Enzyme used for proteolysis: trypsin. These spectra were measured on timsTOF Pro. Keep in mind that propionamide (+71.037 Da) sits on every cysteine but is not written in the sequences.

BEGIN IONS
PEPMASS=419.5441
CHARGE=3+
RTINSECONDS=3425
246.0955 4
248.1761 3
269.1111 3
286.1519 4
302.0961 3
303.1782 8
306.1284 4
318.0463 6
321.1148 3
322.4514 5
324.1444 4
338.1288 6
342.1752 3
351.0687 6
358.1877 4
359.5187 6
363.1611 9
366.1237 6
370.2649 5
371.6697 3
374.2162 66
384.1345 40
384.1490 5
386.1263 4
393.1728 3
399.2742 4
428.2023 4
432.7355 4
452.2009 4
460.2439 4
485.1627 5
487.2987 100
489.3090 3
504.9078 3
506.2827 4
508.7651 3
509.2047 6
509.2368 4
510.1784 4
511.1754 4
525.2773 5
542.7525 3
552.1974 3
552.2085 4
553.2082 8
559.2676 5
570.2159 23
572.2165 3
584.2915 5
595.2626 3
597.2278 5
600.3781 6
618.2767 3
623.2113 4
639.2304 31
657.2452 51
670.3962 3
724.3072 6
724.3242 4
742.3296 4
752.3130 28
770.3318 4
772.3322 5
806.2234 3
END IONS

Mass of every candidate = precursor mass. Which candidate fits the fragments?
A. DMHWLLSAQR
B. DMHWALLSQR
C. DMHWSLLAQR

C, that is, DMHWSLLAQR. Count of matched b and y ions: 4 for A, 3 for B and 8 for C.

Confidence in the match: 99%
Annotated peaks: [(286.1519, "y2-17"), (303.1782, "y2"), (324.1444, "int HW"), (366.1237, "b3-18"), (374.2162, "y3"), (384.1345, "b3"), (487.2987, "y4"), (552.1974, "b4-18"), (570.2159, "b4"), (600.3781, "y5"), (639.2304, "b5-18"), (657.2452, "b5"), (670.3962, "y6-17"), (752.3130, "b6-18"), (770.3318, "b6")]